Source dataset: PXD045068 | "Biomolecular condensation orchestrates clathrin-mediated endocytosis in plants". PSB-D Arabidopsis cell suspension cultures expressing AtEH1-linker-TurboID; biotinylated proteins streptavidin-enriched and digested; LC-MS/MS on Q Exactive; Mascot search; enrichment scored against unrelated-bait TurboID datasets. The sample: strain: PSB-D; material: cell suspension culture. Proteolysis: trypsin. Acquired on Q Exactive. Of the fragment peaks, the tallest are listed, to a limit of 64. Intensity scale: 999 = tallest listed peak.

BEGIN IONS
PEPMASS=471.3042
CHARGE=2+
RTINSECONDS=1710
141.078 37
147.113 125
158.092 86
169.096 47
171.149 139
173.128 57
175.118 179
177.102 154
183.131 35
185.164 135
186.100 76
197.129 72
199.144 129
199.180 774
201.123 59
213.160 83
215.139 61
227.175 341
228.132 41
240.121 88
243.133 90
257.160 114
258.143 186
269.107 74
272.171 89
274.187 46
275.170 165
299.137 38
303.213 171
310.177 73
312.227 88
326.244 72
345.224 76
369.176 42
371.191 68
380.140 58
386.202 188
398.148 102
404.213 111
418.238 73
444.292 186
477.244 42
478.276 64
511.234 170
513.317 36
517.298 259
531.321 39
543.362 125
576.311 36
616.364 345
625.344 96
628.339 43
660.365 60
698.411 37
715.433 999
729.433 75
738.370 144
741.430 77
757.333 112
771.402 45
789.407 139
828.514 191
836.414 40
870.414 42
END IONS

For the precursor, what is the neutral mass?
The m/z less the proton mass (1.00728), all multiplied by 2, is 940.594 Da.

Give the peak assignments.
147.113 is y1 +K; 275.170 is y2 +Q; 404.213 is y3 +E; 517.298 is y4 +L; 616.364 is y5 +V; 715.433 is y6 +V; 828.514 is y7 +I; 227.175 is b2 +II; 326.244 is b3 +V; 257.160 is y2-H2O; 258.143 is y2-NH3; 386.202 is y3-H2O; 698.411 is y6-NH3; 199.180 is a2; 171.149 is internal VV-CO; 185.164 is internal IV-CO; 199.144 is internal VV; 213.160 is internal IV; 215.139 is internal LE-CO; 243.133 is internal LE; 312.227 is internal IVV; 371.191 is internal LEQ

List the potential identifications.
- IIVVLEQK: 99%

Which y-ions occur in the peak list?
y1, y2, y3, y4, y5, y6 and y7.